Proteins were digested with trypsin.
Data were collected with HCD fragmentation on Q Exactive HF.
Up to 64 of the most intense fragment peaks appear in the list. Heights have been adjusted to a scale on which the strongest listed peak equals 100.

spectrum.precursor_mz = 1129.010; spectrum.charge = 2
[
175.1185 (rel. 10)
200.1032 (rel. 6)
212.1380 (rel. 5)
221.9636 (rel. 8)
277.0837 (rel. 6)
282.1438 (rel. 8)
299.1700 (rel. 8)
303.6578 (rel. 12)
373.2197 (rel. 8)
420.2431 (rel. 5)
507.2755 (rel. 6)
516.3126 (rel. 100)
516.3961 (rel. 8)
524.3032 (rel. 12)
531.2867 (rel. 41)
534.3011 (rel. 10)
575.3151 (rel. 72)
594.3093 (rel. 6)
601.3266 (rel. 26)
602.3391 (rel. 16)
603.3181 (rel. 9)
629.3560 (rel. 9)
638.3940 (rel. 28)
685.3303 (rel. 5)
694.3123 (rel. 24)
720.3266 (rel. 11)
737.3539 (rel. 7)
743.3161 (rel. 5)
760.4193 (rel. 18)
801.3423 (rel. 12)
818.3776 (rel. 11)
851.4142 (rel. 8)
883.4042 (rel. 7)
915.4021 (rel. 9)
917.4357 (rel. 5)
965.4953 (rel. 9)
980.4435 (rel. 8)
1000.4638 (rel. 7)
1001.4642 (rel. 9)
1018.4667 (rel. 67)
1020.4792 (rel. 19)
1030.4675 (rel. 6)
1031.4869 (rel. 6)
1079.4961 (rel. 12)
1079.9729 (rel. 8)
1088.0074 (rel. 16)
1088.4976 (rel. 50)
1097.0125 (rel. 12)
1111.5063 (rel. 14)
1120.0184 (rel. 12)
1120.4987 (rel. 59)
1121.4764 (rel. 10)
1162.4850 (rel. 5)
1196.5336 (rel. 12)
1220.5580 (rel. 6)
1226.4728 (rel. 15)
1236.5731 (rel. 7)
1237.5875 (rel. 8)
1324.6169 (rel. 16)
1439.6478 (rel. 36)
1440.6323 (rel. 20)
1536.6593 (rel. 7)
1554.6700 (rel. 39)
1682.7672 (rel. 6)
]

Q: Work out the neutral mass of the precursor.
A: That works out to 2256.005 Da: (m/z − 1.00728) × 2.

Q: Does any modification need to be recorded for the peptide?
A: Yes. Mods: oxidation on M5 and deamidation on N7.

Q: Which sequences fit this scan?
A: QAVEM(ox)KN(deam)DKSEEEQSSSSVK (confidence 99%)

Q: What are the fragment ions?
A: 200.1032 is b2; 282.1438 is b3-NH3; 299.1700 is b3; 420.2431 is y4; 507.2755 is y5; 594.3093 is y6; 685.3303 is b6-H2O; 720.3266 is y13++; 801.3423 is b7-NH3; 818.3776 is b7; 851.4142 is y8; 883.4042 is y16-CH4SO++; 915.4021 is y16++; 980.4435 is y9; 1097.0125 is p-CH4SO++; 1120.0184 is p-H2O++; 1120.4987 is p-NH3++; 1196.5336 is y11; 1324.6169 is y12; 1439.6478 is y13; 1536.6593 is y14-H2O; 1554.6700 is y14; 1682.7672 is y15